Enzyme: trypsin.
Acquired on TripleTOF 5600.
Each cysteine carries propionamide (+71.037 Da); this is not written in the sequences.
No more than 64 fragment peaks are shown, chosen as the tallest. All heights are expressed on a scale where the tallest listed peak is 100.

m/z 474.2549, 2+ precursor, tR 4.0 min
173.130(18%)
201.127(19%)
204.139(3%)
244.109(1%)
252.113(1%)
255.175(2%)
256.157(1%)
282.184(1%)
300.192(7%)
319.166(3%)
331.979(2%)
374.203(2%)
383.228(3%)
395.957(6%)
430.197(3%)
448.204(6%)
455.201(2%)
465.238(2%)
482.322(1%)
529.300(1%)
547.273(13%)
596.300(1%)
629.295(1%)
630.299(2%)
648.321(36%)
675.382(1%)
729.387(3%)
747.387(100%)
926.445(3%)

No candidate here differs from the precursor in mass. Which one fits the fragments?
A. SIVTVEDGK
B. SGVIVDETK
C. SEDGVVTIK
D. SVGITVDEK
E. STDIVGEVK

Which one? A, SIVTVEDGK.

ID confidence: 0.99
Fragment annotation: 173.13 = a2; 201.13 = b2; 282.18 = b3-H2O; 300.19 = b3; 319.17 = y3; 374.20 = y7^2; 383.23 = b4-H2O; 430.20 = y4-H2O; 448.20 = y4; 547.27 = y5; 630.30 = y6-H2O; 648.32 = y6; 729.39 = y7-H2O; 747.39 = y7